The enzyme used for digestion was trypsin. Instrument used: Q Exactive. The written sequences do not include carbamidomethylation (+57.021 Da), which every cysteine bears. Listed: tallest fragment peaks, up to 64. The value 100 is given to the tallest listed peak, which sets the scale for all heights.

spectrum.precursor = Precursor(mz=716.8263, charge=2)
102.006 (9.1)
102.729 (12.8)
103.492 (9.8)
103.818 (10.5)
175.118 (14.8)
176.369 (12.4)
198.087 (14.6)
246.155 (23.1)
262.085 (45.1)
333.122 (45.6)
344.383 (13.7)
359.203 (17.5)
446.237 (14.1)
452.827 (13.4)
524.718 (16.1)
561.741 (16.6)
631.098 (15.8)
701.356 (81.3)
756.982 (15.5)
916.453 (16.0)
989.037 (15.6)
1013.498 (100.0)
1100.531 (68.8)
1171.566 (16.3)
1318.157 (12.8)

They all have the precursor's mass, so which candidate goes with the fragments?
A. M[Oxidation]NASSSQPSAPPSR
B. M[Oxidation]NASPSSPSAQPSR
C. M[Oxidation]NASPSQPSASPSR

Answer C: M[Oxidation]NASPSQPSASPSR. Matches among the b and y ions: 7 for A, 8 for B and 10 for C.

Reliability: 99%
Marked peaks: y1 at 175.12; y3 at 359.20; y4 at 446.24; y7 at 701.36; y9 at 916.45; y10 at 1013.50; y11 at 1100.53; y12 at 1171.57; b2 at 262.09; b3 at 333.12; b2-CH4SO at 198.09